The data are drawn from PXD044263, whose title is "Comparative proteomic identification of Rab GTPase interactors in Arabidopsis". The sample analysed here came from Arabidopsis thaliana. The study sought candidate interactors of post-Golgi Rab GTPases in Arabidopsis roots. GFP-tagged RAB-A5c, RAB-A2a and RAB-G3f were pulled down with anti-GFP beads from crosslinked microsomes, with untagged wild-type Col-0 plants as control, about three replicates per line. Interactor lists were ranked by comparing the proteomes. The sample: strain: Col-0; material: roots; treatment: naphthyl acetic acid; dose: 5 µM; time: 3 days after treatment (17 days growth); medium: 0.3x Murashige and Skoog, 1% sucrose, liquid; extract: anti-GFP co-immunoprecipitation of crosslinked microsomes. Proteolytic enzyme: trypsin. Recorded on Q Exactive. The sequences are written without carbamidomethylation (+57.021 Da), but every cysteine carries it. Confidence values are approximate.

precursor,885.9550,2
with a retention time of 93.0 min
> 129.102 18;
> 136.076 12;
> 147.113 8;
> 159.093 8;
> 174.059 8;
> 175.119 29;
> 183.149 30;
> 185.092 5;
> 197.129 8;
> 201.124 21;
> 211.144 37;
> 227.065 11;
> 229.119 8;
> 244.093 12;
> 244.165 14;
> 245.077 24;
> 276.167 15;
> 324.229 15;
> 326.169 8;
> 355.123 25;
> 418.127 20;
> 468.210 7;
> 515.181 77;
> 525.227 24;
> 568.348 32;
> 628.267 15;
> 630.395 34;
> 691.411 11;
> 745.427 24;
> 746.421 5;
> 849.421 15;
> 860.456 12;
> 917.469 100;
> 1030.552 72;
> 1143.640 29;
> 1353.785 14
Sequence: (ac)-MEDPLLLGDDQLITR, 0.99
Molecular formula: C76H127N19O27S | Monoisotopic mass: 1769.8870 Da | Precursor error: +4.8 ppm | Explained intensity: 73% | Bond coverage: 11 of 14 | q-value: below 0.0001 | Neutral mass: 1769.895 Da | Order not fixed by the main ion series: E2-D3, Q11-I13
Labelled peaks:
> 129.102 18 = none;
> 136.076 12 = none;
> 147.113 8 = none;
> 159.093 8 = none;
> 174.059 8 = b1;
> 175.119 29 = y1;
> 183.149 30 = int(PL-CO);
> 185.092 5 = none;
> 197.129 8 = none;
> 201.124 21 = none;
> 211.144 37 = int(PL);
> 227.065 11 = int(ED-H2O);
> 229.119 8 = none;
> 244.093 12 = int(DQ);
> 244.165 14 = none;
> 245.077 24 = int(ED);
> 276.167 15 = y2;
> 324.229 15 = int(PLL);
> 326.169 8 = int(DPL);
> 355.123 25 = none;
> 418.127 20 = b3;
> 468.210 7 = none;
> 515.181 77 = b4;
> 525.227 24 = none;
> 568.348 32 = none;
> 628.267 15 = b5;
> 630.395 34 = y5;
> 691.411 11 = none;
> 745.427 24 = y6;
> 746.421 5 = none;
> 849.421 15 = none;
> 860.456 12 = y7;
> 917.469 100 = y8;
> 1030.552 72 = y9;
> 1143.640 29 = y10;
> 1353.785 14 = y12